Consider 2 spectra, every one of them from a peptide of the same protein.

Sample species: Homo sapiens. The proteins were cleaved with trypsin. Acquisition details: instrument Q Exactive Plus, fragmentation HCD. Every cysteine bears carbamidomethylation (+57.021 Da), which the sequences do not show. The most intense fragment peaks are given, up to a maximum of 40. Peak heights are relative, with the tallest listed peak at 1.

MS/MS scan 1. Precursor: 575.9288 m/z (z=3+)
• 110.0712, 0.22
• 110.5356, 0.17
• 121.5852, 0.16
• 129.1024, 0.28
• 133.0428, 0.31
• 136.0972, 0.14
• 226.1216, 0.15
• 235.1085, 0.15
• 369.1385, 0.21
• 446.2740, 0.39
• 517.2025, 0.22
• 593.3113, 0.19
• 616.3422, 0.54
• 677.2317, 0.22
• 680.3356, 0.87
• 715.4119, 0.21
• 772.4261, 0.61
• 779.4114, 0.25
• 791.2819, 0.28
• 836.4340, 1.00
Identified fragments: 446.27: y4, 593.31: y5 +M(ox), 680.34: y6 +S, 779.41: y7 +V, 836.43: y8 +G, 517.20: b4, 677.23: b5 +C, 791.28: b6 +N, 616.34: y6-CH4SO, 715.41: y7-CH4SO, 369.14: b3-NH3, 133.04: immonium C(cam)
Top candidate: QEQMCNVGVSM(ox)GLTR (confident)

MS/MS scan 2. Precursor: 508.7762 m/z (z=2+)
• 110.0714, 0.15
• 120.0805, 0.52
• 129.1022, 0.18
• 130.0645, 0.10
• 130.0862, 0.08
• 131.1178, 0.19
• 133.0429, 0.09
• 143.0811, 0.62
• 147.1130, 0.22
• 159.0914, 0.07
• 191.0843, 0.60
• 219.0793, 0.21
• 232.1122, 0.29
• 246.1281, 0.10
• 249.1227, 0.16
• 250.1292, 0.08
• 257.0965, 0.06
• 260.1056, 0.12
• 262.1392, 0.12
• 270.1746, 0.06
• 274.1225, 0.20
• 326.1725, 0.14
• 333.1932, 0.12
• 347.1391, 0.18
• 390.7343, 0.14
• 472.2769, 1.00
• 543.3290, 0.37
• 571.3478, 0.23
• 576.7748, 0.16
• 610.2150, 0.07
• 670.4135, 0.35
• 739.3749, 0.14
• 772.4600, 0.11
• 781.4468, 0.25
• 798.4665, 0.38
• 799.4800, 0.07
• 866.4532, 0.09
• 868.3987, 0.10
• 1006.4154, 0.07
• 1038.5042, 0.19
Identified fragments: 147.11: y1 +K, 262.14: y2 +D, 472.28: y4 +PL, 571.35: y5 +V, 670.41: y6 +V, 798.47: y7 +Q, 219.08: b2 +SM, 347.14: b3 +Q, 129.10: y1-H2O, 130.09: y1-NH3, 781.45: y7-NH3, 390.73: y7-H2O²⁺, 191.08: a2, 232.11: MQ-CO internal, 260.11: MQ internal, 326.17: PLD internal
Top candidate: SMQVVPLDK (confident)

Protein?
Guanine nucleotide-binding protein-like 3 (GNL3, Q9BVP2).

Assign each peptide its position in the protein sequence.
QEQMCNVGVSMGLTR (276-290), SMQVVPLDK (291-299).

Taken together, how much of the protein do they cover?
24 of its 549 residues (4%).